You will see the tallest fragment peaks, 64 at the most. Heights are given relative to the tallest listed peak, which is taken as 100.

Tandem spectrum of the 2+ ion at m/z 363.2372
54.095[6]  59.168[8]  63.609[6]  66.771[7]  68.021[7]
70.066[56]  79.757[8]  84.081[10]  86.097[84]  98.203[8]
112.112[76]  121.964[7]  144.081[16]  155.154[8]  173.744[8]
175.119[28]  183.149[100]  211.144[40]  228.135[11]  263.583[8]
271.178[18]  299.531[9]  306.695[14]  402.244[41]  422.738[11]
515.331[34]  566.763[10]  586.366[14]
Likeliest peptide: IPGVALR
Certainty: fairly high, 85%
Other possibilities: n/a
Mods: none
Elemental formula: C33H60N10O8
Theoretical neutral mass: 724.4596 Da
Bonds covered: 3 of 6
Neutral mass: 724.460 Da
Residues the ladder does not order: G3-L6
Labelled peaks:
70.066: imm. P
86.097: imm. L/I
175.119: y1
183.149: a2
211.144: b2
228.135: internal GVA
271.178: y2-NH3
306.695: y6^2+
515.331: y5

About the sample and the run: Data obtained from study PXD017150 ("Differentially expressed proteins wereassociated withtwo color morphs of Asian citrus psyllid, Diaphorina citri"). Material from Diaphorina citri was analysed. Protease for the digest: trypsin. Spectra were acquired on Q Exactive.